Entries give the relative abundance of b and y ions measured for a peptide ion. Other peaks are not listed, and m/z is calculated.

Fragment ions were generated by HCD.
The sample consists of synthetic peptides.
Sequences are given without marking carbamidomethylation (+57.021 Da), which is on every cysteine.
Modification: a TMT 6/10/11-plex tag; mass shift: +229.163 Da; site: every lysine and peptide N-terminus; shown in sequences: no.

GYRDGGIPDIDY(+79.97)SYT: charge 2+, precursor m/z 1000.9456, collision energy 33
283.13 6 y(2)
287.19 2 b(1)
450.26 2 b(2)
474.76 7 b(7)(2+)
523.29 5 b(8)(2+)
580.80 75 b(9)(2+)
606.36 5 b(3)
637.34 22 b(10)(2+)
694.85 100 b(11)(2+)
721.38 33 b(4)
778.40 2 b(5)
816.37 30 b(12)(2+)
835.43 6 b(6)
841.30 4 y(6)
859.88 30 b(13)(2+)
941.42 16 b(14)(2+)
948.51 50 b(7)
1053.38 19 y(8)
1160.59 12 b(9)
1280.51 2 y(11)
1388.70 2 b(11)

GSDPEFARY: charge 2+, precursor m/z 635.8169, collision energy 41
182.08 1 y(1)
287.19 5 b(1)
338.18 3 y(2)
374.22 9 b(2)
409.22 3 y(3)
489.25 100 b(3)
556.29 14 y(4)
586.30 7 b(4)
685.33 1 y(5)
715.35 31 b(5)
782.38 55 y(6)
862.41 4 b(6)
933.45 2 b(7)

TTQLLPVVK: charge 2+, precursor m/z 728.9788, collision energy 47
331.22 32 b(1)
376.28 48 y(1)
432.27 30 b(2)
475.34 34 y(2)
513.35 1 y(7)(2+)
560.32 100 b(3)
574.41 6 y(3)
671.47 40 y(4)
673.41 44 b(4)
784.55 4 y(5)
786.49 14 b(5)
982.61 1 b(7)

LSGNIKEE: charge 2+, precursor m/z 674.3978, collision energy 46
148.06 1 y(1)
343.25 52 b(1)
430.29 28 b(2)
487.31 34 b(3)
536.35 2 b(6)(2+)
601.35 100 b(4)
634.36 29 y(3)
714.43 20 b(5)
747.45 10 y(4)
861.49 3 y(5)
918.51 5 y(6)
1005.54 11 y(7)

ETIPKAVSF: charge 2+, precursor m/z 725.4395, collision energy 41
166.09 3 y(1)
253.12 2 y(2)
359.21 49 b(1)
460.26 100 b(2)
514.33 29 b(5)(2+)
549.85 39 b(6)(2+)
573.34 75 b(3)
599.38 13 b(7)(2+)
642.90 5 b(8)(2+)
670.40 4 b(4)
780.48 7 y(5)
877.53 88 y(6)
990.62 6 y(7)
1091.67 5 y(8)

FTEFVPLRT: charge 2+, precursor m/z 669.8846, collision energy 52
276.17 8 y(2)
377.24 44 b(1)
389.25 1 y(3)
478.29 40 b(2)
486.30 10 y(4)
585.37 2 y(5)
607.33 100 b(3)
732.44 2 y(6)
754.40 28 b(4)
853.47 3 b(5)
861.48 3 y(7)

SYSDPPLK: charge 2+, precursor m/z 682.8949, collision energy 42
317.20 30 b(1)
342.24 2 y(4)(2+)
376.28 37 y(1)
480.27 13 b(2)
489.36 9 y(2)
567.30 13 b(3)
586.41 43 y(3)
682.32 94 b(4)
683.47 100 y(4)
779.38 3 b(5)